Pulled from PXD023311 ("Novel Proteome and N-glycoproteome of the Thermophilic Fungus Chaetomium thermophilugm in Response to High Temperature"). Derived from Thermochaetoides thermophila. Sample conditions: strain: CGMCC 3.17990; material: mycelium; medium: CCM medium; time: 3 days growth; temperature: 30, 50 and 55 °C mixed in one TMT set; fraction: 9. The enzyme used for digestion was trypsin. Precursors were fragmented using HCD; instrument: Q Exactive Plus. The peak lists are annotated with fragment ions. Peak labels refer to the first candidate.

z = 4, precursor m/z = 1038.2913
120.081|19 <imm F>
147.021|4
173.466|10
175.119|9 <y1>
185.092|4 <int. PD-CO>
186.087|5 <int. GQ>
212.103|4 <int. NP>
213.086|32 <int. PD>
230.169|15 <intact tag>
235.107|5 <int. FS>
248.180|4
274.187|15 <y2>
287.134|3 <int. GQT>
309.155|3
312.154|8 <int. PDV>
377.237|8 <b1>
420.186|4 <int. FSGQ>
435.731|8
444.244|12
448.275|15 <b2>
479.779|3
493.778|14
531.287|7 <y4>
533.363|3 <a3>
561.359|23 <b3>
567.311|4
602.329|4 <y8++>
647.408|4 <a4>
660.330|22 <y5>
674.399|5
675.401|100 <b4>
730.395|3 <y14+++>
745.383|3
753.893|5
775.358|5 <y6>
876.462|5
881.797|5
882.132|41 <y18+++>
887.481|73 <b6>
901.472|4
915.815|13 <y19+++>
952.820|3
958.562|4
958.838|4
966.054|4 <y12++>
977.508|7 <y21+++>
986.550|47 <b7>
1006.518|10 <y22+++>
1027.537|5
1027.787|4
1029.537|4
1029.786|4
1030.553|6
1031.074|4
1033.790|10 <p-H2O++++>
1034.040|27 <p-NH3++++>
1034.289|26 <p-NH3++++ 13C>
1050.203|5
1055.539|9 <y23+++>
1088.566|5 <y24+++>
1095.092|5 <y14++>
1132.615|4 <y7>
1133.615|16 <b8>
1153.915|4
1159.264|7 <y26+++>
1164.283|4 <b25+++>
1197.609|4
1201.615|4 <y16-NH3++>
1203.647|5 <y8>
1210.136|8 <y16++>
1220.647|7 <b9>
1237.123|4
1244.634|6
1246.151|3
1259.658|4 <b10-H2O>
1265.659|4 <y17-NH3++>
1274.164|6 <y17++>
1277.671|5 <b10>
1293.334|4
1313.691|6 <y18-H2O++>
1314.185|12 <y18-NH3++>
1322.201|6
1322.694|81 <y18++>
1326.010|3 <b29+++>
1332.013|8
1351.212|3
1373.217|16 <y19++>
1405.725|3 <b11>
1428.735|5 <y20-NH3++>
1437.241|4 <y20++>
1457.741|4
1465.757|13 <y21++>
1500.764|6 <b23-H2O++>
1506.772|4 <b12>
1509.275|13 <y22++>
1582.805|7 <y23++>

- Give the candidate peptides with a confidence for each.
  (tmt)-FALNPDVFSGQTPQTEEEK(tmt)EQLAK(tmt)DEQEVR (prob. 99%)

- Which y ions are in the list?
  y1, y2, y4, y5, y6, y7, y8, y12, y14, y16, y17, y18, y19, y20, y21, y22, y23, y24 and y26.

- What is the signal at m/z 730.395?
  m/z: 730.395 | Ion: y14+++ | Description: the last 14 residues (EEKEQLAKDEQEVR), charge 3+

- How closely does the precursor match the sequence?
  The calculated value is m/z 1038.2941, and the resulting error is -2.7 ppm.

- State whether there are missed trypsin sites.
  2, located after K19 and K24.